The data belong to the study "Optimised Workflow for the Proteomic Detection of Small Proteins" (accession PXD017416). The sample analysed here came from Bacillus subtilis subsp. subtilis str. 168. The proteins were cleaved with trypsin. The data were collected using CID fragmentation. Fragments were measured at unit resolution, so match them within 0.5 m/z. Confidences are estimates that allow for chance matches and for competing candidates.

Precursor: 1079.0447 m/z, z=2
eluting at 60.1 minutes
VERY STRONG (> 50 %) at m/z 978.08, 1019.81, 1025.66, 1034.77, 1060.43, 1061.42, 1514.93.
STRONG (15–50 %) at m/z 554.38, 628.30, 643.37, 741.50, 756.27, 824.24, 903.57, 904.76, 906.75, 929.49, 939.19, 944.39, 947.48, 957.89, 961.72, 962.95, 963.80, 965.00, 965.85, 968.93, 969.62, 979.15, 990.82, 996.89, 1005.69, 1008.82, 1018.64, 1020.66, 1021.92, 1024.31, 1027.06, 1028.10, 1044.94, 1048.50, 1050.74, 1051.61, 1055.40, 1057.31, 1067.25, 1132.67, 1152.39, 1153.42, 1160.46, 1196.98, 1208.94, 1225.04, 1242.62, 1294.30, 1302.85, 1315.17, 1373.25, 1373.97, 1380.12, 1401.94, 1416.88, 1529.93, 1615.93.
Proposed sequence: AVEQAELNGLNDFLTGPNAIA [strong]
PTMs: none | Formula: C94H149N25O33 | Cleavages seen: 8 of 20 | Protein: Large ribosomal subunit protein uL10 (rplJ, P42923) | Position in protein: 63-83 | Taxon: Bacillus subtilis | Order not shown by the fragments: A1-E6, G9-L10, F13-L14, G16-A21
Peak identities: 628.30 [b6]; 643.37 [y7]; 741.50 [b7]; 903.57 [y9]; 1018.64 [y10]; 1025.66 [b10]; 1132.67 [y11]; 1302.85 [y13]; 1416.88 [y14]; 1514.93 [b14]; 1529.93 [y15]; 1615.93 [b15]